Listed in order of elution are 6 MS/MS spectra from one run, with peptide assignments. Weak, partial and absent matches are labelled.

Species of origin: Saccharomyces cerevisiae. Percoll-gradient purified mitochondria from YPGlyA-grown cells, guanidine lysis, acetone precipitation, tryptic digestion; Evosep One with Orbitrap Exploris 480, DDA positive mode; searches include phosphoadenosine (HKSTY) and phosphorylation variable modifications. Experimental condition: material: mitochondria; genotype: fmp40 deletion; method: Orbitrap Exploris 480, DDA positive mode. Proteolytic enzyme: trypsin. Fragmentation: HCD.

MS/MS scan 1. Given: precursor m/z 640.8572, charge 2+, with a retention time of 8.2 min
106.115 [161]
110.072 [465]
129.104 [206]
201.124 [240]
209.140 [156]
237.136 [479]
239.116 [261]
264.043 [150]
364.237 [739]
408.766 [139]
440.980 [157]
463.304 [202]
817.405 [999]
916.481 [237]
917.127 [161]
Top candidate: LIHVPKEDNSK selected as M+1, probability 60% / something else, probability 40%
Labelled peaks: 817.41 [y7], 916.48 [y8], 364.24 [b3], 463.30 [b4], 129.10 [y1-H2O], 209.14 [internal-HV-CO], 237.14 [internal-HV], 110.07 [imm(H)]

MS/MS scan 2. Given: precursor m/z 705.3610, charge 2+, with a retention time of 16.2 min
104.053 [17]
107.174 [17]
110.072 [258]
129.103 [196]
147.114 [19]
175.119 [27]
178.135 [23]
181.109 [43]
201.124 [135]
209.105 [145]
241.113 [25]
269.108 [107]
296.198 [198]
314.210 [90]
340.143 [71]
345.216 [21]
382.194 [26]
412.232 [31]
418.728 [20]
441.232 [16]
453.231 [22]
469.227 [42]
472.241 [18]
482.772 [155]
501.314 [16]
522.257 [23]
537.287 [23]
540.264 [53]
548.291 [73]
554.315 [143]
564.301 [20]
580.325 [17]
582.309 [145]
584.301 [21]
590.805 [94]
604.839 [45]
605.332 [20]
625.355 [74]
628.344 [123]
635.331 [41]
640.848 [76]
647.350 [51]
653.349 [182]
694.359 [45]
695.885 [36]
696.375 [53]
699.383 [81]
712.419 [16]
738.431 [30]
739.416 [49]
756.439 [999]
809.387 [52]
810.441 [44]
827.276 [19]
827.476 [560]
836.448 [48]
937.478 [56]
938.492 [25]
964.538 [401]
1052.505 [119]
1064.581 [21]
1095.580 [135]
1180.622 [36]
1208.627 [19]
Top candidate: DLKDKDNYLER selected as M+1, probability 90%
Modifications: none; Intensity explained: 11%; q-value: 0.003
Labelled peaks: 175.12 [y1], 694.36 [y5], 809.39 [y6], 937.48 [y7], 1052.51 [y8], 1180.62 [y9], 590.81 [y9²⁺], 647.35 [y10²⁺], 472.24 [b4], 201.12 [a2]

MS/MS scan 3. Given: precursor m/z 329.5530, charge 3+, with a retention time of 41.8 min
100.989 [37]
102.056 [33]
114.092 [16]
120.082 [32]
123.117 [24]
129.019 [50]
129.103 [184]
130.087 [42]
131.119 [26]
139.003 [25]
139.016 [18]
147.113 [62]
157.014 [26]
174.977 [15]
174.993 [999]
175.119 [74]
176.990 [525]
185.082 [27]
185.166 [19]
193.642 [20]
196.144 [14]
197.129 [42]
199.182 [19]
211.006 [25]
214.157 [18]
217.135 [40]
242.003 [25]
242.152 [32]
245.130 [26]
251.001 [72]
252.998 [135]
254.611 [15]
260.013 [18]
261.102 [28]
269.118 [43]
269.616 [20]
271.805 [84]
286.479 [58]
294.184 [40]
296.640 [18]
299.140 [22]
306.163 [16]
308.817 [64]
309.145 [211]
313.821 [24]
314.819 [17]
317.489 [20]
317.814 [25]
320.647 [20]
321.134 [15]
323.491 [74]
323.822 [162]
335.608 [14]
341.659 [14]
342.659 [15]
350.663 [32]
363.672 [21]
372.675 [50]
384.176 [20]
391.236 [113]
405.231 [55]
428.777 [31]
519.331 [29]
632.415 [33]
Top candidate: LQLLKPFK, probability 90%
Modifications: none; Precursor mass error: +4.8 ppm; Intensity explained: 14%; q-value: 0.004
Labelled peaks: 147.11 [y1], 294.18 [y2], 391.24 [y3], 519.33 [y4], 632.42 [y5], 242.15 [b2], 129.10 [y1-H2O], 130.09 [y1-NH3], 214.16 [a2], 120.08 [imm(F)]

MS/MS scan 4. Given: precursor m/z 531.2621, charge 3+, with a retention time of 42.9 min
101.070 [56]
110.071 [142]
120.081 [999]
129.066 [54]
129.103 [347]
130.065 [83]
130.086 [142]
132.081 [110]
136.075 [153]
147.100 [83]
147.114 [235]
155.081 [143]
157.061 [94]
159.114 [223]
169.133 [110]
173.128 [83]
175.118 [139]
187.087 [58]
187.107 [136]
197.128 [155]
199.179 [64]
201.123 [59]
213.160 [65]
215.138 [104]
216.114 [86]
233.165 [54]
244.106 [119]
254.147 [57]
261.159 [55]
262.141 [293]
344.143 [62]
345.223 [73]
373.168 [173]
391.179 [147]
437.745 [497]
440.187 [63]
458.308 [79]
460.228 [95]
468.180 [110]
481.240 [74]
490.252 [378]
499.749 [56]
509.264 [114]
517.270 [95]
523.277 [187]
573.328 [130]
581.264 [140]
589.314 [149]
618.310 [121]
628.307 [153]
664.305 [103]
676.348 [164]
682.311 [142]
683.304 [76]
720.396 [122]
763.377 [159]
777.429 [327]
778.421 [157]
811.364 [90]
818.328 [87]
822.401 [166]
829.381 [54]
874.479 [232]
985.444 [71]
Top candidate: N(+0.98)NTHLTFSSVVEDK, probability 70% / NN(+0.98)THLTFSSVVEDK, probability 30%
Labelled peaks (best match): 147.11 [y1], 262.14 [y2], 391.18 [y3], 490.25 [y4], 589.31 [y5], 676.35 [y6], 763.38 [y7], 468.18 [b4], 581.26 [b5], 682.31 [b6], 829.38 [b7], 129.10 [y1-H2O], 130.09 [y1-NH3], 373.17 [y3-H2O], 187.09 [y3-H2O²⁺], 664.31 [b6-H2O], 811.36 [b7-H2O], 985.44 [b9-H2O], 440.19 [a4], 159.11 [internal-SV-CO], 187.11 [internal-SV], 197.13 [internal-LT-H2O], 215.14 [internal-LT], 344.14 [internal-VED], 110.07 [imm(H)], 120.08 [imm(F)]

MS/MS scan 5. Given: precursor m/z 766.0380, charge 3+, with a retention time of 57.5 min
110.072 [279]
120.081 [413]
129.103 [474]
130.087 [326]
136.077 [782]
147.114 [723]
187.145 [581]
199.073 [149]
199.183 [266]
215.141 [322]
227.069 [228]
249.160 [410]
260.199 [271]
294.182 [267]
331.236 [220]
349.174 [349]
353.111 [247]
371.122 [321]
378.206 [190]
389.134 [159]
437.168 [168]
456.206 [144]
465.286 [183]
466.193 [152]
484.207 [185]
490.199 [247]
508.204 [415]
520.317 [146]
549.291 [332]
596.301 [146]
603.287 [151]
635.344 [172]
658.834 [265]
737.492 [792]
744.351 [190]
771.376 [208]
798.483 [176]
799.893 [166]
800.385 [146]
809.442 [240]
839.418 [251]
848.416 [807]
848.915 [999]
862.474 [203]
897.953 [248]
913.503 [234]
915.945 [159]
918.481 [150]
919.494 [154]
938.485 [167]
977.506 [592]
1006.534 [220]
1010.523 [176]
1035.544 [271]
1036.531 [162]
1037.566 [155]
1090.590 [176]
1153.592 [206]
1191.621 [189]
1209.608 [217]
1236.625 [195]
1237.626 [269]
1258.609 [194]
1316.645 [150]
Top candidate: unknown

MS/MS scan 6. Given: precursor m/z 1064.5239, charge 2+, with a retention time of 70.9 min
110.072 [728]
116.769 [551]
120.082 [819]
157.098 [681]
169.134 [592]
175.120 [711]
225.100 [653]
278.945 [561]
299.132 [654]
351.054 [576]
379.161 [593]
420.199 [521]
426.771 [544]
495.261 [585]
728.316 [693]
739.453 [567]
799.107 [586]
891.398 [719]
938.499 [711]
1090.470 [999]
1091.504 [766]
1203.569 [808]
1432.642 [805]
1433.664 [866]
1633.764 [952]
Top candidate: SPNPVSLTQ(+0.98)LAQYYDDSTK, probability 50% / SPNPVSLTQLAQYYDDSTK selected as M+1, probability 35% / something else, probability 15%
Labelled peaks (best match): 728.32 [y6], 891.40 [y7], 1090.47 [y9], 1203.57 [y10], 1433.66 [y12], 1633.76 [y14], 299.13 [b3], 495.26 [b5], 379.16 [b4-NH3], 157.10 [a2]